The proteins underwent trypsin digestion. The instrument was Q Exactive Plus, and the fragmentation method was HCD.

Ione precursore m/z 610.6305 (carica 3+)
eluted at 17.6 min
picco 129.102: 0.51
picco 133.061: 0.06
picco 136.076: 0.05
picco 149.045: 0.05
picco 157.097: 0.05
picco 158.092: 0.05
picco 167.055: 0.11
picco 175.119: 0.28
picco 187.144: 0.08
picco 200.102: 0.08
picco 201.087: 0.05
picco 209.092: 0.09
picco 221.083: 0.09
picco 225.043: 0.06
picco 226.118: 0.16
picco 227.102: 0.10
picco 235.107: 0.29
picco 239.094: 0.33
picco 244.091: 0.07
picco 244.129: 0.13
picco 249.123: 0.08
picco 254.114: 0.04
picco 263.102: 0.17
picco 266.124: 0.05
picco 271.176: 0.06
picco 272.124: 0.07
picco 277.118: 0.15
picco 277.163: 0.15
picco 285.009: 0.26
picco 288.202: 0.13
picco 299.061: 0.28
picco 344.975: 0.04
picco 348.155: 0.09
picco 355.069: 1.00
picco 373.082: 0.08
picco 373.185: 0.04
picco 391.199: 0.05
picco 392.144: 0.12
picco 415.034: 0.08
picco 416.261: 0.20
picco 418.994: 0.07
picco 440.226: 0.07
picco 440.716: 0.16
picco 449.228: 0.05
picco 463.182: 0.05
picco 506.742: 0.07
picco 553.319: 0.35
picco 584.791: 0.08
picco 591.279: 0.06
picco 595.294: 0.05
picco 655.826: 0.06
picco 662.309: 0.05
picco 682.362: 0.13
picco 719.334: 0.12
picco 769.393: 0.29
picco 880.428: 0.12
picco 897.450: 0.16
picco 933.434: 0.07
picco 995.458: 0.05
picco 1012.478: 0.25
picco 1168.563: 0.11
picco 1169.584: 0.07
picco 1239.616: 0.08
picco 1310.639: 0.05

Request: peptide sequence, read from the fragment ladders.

The precursor's neutral mass is 1828.870 Da, given m/z 610.6305 and charge 3+.

Reading from the C-terminal end, the y series starts at water plus a proton (19.018):
y1 175.119: +156.101 = R
y2 288.202: +113.083 = L/I
y3 416.261: +128.059 = Q
y4 553.319: +137.058 = H
y5 682.362: +129.043 = E
y6 769.393: +87.031 = S
y7 897.450: +128.057 = Q
y8 1012.478: +115.028 = D
y(n) 1168.563: +156.085 = possibly R, or G + V (order not shown)
y(n) 1239.616: +71.053 = A
y(n) 1310.639: +71.023 = A
From the final y ion to the full peptide (MH+): 519.24 = an unread stretch

Take a proton (1.007) as the start and read the b series from the N-terminus:
b2 244.129: +243.122 = possibly D + K, or R + S (order not shown)
b3 391.199: +147.070 = F
b5 591.279: +200.080 = possibly A + E (order not shown)
b6 662.309: +71.030 = A
b7 719.334: +57.025 = G
b9 933.434: +214.100 = possibly D + V (order not shown)

From b 391.199, y 1310.639 and the neutral mass: 129.05 = E
From b 719.334, y 1012.478 and the neutral mass: 99.07 = V

Partial sequence: {243.122}FEAAGVDQSEHQLR. Each L may be isoleucine.

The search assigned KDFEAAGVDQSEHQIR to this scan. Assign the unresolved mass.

243.122: KD, 243.122 by calculation
Peptide mass: 1828.870 Da (calculated).

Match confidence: firm, 99%
Annotation:
| m/z | ion |
|---|---|
| 129.102 | internal GV-CO |
| 157.097 | internal GV |
| 158.092 | y1-NH3 |
| 175.119 | y1 |
| 200.102 | internal AAG |
| 201.087 | internal EA |
| 226.118 | b2-H2O |
| 227.102 | b2-NH3 |
| 235.107 | internal DF-CO |
| 244.091 | internal DQ |
| 244.129 | b2 |
| 249.123 | internal FE-CO |
| 254.114 | internal EAA-H2O |
| 263.102 | internal DF |
| 266.124 | internal HQ |
| 271.176 | y2-NH3 |
| 272.124 | internal EAA |
| 277.118 | internal FE |
| 277.163 | y4²⁺ |
| 288.202 | y2 |
| 348.155 | internal FEA |
| 373.185 | b3-H2O |
| 391.199 | b3 |
| 392.144 | internal DFE |
| 416.261 | y3 |
| 440.226 | y7-H2O²⁺ |
| 440.716 | y7-NH3²⁺ |
| 449.228 | y7²⁺ |
| 463.182 | internal DFEA |
| 506.742 | y8²⁺ |
| 553.319 | y4 |
| 584.791 | y10²⁺ |
| 591.279 | b5 |
| 655.826 | y12²⁺ |
| 662.309 | b6 |
| 682.362 | y5 |
| 719.334 | b7 |
| 769.393 | y6 |
| 880.428 | y7-NH3 |
| 897.450 | y7 |
| 933.434 | b9 |
| 995.458 | y8-NH3 |
| 1012.478 | y8 |
| 1168.563 | y10 |
| 1239.616 | y11 |
| 1310.639 | y12 |